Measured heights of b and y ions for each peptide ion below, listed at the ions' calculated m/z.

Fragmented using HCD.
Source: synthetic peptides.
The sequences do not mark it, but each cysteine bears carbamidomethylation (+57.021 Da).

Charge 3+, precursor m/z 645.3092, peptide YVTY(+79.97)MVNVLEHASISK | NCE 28
1196.663; 6 y11
1097.595; 26 y10
983.552; 5 y9
885.928; 6 y15^2+
884.484; 36 y8
836.394; 100 y14^2+
785.870; 19 y13^2+
771.400; 26 y7
664.356; 19 y12^2+
642.357; 16 y6
549.301; 10 y10^2+
505.298; 6 y5
492.280; 3 y9^2+
263.139; 41 b2
234.145; 17 y2
147.113; 13 y1

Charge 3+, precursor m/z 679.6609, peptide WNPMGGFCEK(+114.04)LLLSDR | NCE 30
1508.753; 6 y12
1451.731; 3 y11
1247.641; 10 y9
1087.611; 4 y8
958.568; 5 y7
925.948; 4 y15^2+
868.927; 100 y14^2+
820.400; 10 y13^2+
754.880; 14 y12^2+
726.369; 5 y11^2+
716.430; 19 y6
697.858; 4 y10^2+
624.324; 4 y9^2+
603.346; 31 y5
490.262; 29 y4
479.788; 3 y7^2+
377.178; 21 y3
301.130; 24 b2
290.146; 3 y2
175.119; 12 y1

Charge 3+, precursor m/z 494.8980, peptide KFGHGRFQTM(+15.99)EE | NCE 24
677.796; 6 y11^2+
668.317; 100 b11^2+
603.795; 78 b10^2+
530.278; 21 b9^2+
525.186; 3 y4
479.754; 14 b8^2+
470.251; 2 b4
424.138; 3 y3
415.725; 2 b7^2+
277.103; 8 y2
148.060; 33 y1

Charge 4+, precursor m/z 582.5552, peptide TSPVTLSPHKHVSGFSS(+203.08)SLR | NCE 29
1043.500; 17 y8
972.003; 31 y16^2+
921.479; 10 y15^2+
920.484; 16 b9
864.937; 11 y14^2+
821.421; 15 y13^2+
783.425; 4 b8
772.894; 14 y12^2+
752.378; 9 y5
713.711; 100 y18^3+
686.372; 11 b7
665.346; 12 y4
648.338; 6 y16^3+
642.857; 4 b12^2+
593.322; 4 b11^2+
576.960; 5 y14^3+
385.208; 5 b4
189.087; 72 b2
175.119; 3 y1

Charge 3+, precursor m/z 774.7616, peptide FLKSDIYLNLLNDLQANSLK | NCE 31
1342.733; 6 y12
1320.756; 2 b11
1228.690; 7 y11
1207.672; 16 b10
1115.605; 41 y10
1094.588; 41 b9
1002.521; 100 y9
980.545; 23 b8
931.507; 4 b16^2+
888.479; 34 y8
867.461; 48 b7
773.452; 33 y7
704.398; 33 b6
660.367; 34 y6
614.848; 1 y11^2+
604.340; 21 b10^2+
591.314; 10 b5
558.306; 4 y10^2+
547.798; 28 b9^2+
532.309; 42 y5
501.764; 2 y9^2+
490.776; 12 b8^2+
476.287; 4 b4
461.272; 25 y4
434.234; 8 b7^2+
389.255; 4 b3
347.229; 16 y3
261.160; 11 b2
260.197; 7 y2
147.113; 11 y1

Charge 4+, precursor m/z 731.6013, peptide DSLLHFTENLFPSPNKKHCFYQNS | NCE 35
1170.579; 29 b10
1083.468; 2 y8
1057.495; 56 b9
955.373; 6 y7
943.452; 20 b8
877.409; 18 y14^2+
818.314; 2 y6
814.409; 11 b7
803.875; 100 y13^2+
755.349; 15 y12^2+
751.370; 18 b13^2+
713.362; 25 b6
711.833; 35 y11^2+
614.312; 2 b16^3+
585.793; 17 b10^2+
566.293; 24 b5
536.253; 3 y13^3+
529.251; 18 b9^2+
511.215; 5 y4
472.230; 4 b8^2+
429.234; 5 b4
348.151; 10 y3
316.150; 10 b3
220.093; 16 y2
203.066; 24 b2
106.050; 18 y1

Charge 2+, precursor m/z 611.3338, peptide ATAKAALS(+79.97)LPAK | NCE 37
850.443; 4 y8
627.382; 8 b7
514.298; 8 b6
443.261; 20 b5
428.287; 10 y4
372.224; 8 b4
315.203; 100 y3
218.150; 19 y2
173.092; 20 b2
147.113; 53 y1

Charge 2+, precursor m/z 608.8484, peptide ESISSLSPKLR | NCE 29
1042.578; 2 b10
1000.615; 9 y9
887.531; 100 y8
800.499; 50 y7
713.467; 31 y6
600.383; 68 y5
544.327; 17 y10^2+
513.351; 42 y4
500.811; 38 y9^2+
444.269; 35 y8^2+
417.198; 6 b4
400.753; 8 y7^2+
330.166; 7 b3
288.203; 3 y2
217.082; 20 b2
175.119; 9 y1

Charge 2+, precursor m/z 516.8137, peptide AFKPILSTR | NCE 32
476.283; 100 y4
444.261; 7 b4
407.761; 42 y7^2+
363.199; 36 y3
343.713; 48 y6^2+
276.167; 74 y2
219.113; 16 b2
175.119; 76 y1

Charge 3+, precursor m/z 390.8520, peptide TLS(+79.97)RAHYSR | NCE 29
633.310; 14 y5
562.273; 10 y4
425.214; 100 y3
395.209; 13 y6^2+
317.159; 5 y5^2+
281.640; 15 y4^2+
262.151; 38 y2
215.139; 5 b2
175.119; 22 y1

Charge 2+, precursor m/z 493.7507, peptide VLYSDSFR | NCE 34
887.426; 17 y7
774.342; 100 y6
611.278; 40 y5
524.246; 9 y4
409.219; 27 y3
322.187; 2 y2
213.160; 17 b2
175.119; 7 y1

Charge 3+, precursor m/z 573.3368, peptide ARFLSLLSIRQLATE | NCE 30
1030.589; 1 y9
917.505; 8 y8
888.530; 2 b8
830.473; 3 y7
801.498; 5 b7
785.975; 34 b14^2+
735.451; 100 b13^2+
717.389; 5 y6
699.933; 45 b12^2+
688.414; 27 b6
643.391; 24 b11^2+
579.361; 11 b10^2+
575.330; 8 b5
444.769; 2 b8^2+
401.253; 2 b7^2+
344.711; 1 b6^2+
320.145; 4 y3
249.108; 47 y2
228.146; 1 b2
148.060; 43 y1